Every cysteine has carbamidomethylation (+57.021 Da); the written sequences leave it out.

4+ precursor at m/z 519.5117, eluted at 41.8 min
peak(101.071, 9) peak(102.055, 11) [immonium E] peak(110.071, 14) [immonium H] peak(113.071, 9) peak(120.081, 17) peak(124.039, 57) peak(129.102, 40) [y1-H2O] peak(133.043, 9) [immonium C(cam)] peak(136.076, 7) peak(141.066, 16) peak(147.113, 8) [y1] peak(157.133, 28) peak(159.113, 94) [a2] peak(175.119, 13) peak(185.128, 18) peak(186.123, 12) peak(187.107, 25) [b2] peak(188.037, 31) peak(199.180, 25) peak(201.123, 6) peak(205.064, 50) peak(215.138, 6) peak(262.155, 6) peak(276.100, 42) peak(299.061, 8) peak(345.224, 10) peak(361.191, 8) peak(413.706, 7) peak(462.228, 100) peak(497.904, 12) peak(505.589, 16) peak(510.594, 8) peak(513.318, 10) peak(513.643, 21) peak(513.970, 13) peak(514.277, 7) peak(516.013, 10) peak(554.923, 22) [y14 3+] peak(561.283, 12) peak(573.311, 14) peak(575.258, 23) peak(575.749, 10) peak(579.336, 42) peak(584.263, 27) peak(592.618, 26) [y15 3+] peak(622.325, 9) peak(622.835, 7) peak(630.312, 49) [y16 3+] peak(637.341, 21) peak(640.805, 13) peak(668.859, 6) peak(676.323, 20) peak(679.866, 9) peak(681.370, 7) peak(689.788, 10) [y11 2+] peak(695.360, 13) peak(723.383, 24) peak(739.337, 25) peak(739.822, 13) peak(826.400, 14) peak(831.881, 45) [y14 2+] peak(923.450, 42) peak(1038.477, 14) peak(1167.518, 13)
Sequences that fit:
  SVLIGKVDCDEHKSLCSK	good
PTMs: only the fixed ones | Theoretical neutral mass: 2074.0187 Da | Error: -0.5 ppm | Matched intensity: 27% | Backbone bonds with an ion: 5 of 17 | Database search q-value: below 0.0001 | Observed mass: 2074.018 Da
Likely interfering peptide: GM[+15.9949]AIEDPSCPHGIR, charge 3, m/z 519.24; its peaks: y1 175.119, b2 205.064, b3 276.100, y3 345.224, y5 579.336, y7 826.400, y8 923.450, y9 1038.477, y10 1167.518

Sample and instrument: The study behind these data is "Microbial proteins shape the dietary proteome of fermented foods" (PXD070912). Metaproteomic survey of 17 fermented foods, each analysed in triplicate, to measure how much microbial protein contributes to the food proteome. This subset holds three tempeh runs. The digest was prepared with trypsin. The instrument in this experiment was Orbitrap Exploris 480; ions were fragmented by HCD.